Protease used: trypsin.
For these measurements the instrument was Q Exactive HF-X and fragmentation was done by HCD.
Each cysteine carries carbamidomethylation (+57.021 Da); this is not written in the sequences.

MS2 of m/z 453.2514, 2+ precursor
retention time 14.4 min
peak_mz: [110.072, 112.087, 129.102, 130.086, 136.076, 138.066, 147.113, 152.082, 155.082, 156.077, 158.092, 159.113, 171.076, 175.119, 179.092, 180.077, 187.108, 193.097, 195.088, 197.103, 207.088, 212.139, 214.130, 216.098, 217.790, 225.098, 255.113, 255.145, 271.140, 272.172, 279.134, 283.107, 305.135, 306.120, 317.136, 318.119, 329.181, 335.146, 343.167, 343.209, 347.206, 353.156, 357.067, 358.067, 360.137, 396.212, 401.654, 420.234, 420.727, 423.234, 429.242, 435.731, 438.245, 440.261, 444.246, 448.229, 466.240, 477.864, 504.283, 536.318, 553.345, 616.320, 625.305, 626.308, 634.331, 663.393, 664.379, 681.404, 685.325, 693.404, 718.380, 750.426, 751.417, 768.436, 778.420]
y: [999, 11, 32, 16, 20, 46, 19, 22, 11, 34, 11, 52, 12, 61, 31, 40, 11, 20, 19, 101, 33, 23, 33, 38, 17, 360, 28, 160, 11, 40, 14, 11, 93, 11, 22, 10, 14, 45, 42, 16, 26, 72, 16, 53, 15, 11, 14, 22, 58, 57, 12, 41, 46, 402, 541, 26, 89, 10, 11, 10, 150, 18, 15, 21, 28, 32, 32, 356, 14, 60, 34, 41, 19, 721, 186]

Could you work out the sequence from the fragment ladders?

With a charge of 2+, the precursor at m/z 453.2514 amounts to 904.488 Da as a neutral molecule.

y series read C-terminus first; origin at water plus a proton (19.018):
y1 175.119: +156.101 = R
y2 272.172: +97.053 = P
y3 343.209: +71.037 = A
y4 440.261: +97.052 = P
y5 553.345: +113.084 = L/I
y6 681.404: +128.059 = Q
y7 768.436: +87.032 = S
Beyond the last y ion, up to the whole peptide (MH+): 137.06 = H

Start at 1.007 (a proton) and follow the b series from the N-terminus:
b2 225.098: +224.091 = a gap consistent with H + S
b3 353.156: +128.058 = Q
b4 466.240: +113.084 = L/I
b6 634.331: +168.091 = a gap consistent with A + P
From the last b ion to the whole peptide (MH+, less water): 253.15 = a gap consistent with P + R

Assigned peptide HSQLPAPR, theoretical mass 904.488 Da. The steps do not tell L from I, so the letters chosen there are not shown by the ladders.

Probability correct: 99%
Assignments:
110.07  H immonium
112.09  R-NH3 immonium
158.09  y1-NH3
175.12  y1
197.10  a2
207.09  b2-H2O
216.10  int. SQ
225.10  b2
255.15  y2-NH3
272.17  y2
329.18  int. SQL
335.15  b3-H2O
343.21  y3
353.16  b3
423.23  y4-NH3
438.25  a4
440.26  y4
444.25  parent-H2O²⁺
448.23  b4-H2O
466.24  b4
536.32  y5-NH3
553.35  y5
616.32  b6-H2O
634.33  b6
664.38  y6-NH3
681.40  y6
750.43  y7-H2O
768.44  y7